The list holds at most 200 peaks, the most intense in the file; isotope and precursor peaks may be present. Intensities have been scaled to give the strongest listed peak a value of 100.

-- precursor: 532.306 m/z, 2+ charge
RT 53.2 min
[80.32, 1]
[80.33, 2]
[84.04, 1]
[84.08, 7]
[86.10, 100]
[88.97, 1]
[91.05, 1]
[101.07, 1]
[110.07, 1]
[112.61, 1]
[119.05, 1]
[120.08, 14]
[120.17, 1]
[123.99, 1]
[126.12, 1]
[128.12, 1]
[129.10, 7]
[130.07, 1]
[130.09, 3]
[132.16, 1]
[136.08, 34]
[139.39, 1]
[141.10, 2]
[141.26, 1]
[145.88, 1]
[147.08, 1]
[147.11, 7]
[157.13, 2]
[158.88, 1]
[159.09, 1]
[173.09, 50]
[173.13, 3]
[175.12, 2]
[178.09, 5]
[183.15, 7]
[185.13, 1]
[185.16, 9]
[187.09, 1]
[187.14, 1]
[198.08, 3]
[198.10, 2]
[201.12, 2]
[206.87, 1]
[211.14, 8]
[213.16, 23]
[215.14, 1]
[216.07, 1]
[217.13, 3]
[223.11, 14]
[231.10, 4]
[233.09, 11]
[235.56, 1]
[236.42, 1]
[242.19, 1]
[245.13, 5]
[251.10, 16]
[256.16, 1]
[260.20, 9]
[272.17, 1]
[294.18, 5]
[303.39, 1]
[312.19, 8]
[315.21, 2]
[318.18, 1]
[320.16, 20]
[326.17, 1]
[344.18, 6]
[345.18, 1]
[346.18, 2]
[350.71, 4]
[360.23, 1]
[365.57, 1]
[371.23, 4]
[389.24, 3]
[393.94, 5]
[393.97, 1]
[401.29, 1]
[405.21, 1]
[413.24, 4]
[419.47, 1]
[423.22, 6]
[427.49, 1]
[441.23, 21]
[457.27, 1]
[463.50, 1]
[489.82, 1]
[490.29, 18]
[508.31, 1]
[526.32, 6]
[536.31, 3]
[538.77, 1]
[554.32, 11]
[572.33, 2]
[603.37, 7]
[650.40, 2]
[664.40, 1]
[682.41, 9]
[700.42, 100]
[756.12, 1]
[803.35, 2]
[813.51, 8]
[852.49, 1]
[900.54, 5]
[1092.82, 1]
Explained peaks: 700.42: y6; 86.10: imm. L/I; 136.08: imm. Y; 441.23: PLTE internal; 490.29: y4; 251.10: b2; 223.11: a2; 554.32: PLTEL internal; 233.09: b2-18; 260.20: y2; 682.41: y6-18; 813.51: y7; 312.19: PLT internal; 211.14: IP internal; 129.10: y1-18; 147.11: y1; 183.15: IP-28 internal; 84.08: imm. K-17; 603.37: y5; 344.18: LTE internal; 900.54: y8; 294.18: PLT-18 internal; 371.23: y3-18; 350.71: y6^2; 231.10: TE internal; 389.24: y3; 173.13: SI-28 internal; 130.09: y1-17; 346.18: b3-18; 201.12: SI internal; 215.14: LT internal; 84.04: imm. E-18; 187.14: LT-28 internal; 326.17: LTE-18 internal; 242.19: y2-18; 345.18: LTE internal+i
Putative IDs:
  YSIPLTELK - confident
Intensity explained: 68%; Cleavages seen: 8 of 8; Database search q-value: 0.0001; Protein: GDNF domain-containing protein (A0A5K4F6R0); Species: Schistosoma mansoni; Neutral mass: 1062.597 Da

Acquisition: The sample originates from Schistosoma mansoni. The sample: material: esophageal fragment of adult worm; time: adult, 45 days after mouse infection. Proteolytic enzyme: trypsin. Measurements were performed with Q Exactive HF as the instrument.